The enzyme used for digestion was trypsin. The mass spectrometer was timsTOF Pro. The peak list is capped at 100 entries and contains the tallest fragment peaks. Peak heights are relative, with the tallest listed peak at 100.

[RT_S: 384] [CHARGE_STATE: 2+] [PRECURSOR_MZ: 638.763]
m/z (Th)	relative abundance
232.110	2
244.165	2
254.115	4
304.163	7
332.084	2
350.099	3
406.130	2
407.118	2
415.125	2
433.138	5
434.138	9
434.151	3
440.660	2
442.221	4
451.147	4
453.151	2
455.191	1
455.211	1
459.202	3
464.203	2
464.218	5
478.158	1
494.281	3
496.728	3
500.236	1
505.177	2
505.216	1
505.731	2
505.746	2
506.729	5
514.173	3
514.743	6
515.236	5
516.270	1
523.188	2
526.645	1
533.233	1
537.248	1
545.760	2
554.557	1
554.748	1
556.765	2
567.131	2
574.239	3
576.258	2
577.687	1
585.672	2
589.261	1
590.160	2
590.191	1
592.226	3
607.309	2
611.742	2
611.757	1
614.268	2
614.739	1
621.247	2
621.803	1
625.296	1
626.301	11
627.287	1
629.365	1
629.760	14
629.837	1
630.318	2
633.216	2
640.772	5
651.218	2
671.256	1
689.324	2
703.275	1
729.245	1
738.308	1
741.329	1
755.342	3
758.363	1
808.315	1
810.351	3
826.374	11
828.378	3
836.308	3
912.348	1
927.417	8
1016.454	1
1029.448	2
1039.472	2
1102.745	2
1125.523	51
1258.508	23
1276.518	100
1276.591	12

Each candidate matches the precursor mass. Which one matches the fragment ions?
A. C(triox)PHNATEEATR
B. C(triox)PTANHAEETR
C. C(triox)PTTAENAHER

C(triox)PTTAENAHER, choice C. Looking at matched b and y ions, we get 2 for A, 5 for B and 12 for C.

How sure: highly likely
Matched peaks: 304.163 -> y2; 350.099 -> b3; 433.138 -> b4-H2O; 451.147 -> b4; 455.211 -> y8-H2O++; 464.218 -> y8++; 500.236 -> int PTTAE; 505.731 -> y9-H2O++; 514.743 -> y9++; 554.748 -> y10-NH3++; 626.301 -> y5; 629.760 -> precursor-H2O++; 633.216 -> b6-H2O; 651.218 -> b6; 738.308 -> y6-NH3; 755.342 -> y6; 808.315 -> a8; 826.374 -> y7; 836.308 -> b8; 927.417 -> y8; 1125.523 -> y10; 1276.518 -> precursor